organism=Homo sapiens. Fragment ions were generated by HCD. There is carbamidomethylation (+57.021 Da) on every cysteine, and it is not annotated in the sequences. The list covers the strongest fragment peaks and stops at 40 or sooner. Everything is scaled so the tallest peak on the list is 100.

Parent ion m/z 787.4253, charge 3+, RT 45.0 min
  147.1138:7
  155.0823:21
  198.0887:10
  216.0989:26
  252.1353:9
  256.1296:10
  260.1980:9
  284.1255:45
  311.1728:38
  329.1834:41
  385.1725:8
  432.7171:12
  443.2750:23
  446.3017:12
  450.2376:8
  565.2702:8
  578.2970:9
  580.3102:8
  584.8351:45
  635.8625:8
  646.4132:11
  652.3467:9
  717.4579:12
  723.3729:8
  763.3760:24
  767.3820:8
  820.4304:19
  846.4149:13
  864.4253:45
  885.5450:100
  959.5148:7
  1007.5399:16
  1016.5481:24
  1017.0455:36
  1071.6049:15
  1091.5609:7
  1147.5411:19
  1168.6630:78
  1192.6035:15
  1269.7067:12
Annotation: 147.1138 [y1], 260.1980 [y2], 446.3017 [y4], 646.4132 [y6], 717.4579 [y7], 885.5450 [y9], 443.2750 [y9++], 1071.6049 [y11], 1168.6630 [y12], 584.8351 [y12++], 1269.7067 [y13], 1016.5481 [y21++], 216.0989 [b2], 329.1834 [b3], 580.3102 [b6], 1091.5609 [b11], 1192.6035 [b12], 959.5148 [y20-NH3++], 1007.5399 [y21-H2O++], 198.0887 [b2-H2O], 311.1728 [b3-H2O], 155.0823 [PG internal], 252.1353 [PPG internal], 256.1296 [GPT internal], 284.1255 [PGE internal], 385.1725 [TPGE internal], 450.2376 [PPGPT internal], 578.2970 [PPGPTQ internal], 1017.0455 [y21++ 13C]
Match: QSLPPGPTQGQTPGEPAASLSVLK
Confidence: confident, 99%
Close rivals: nothing close
Modified residues: none | Molecular formula: C103H170N28O35 | Calculated monoisotopic mass: 2359.2383 Da | Mass error: +6.7 ppm | Explained intensity: 79% | Cleavages seen: 12 of 23 | From protein: Ribonuclease P protein subunit p25 (RPP25, Q9BUL9) | Residues: 107-130 | Species: Homo sapiens | Measured neutral mass: 2359.254 Da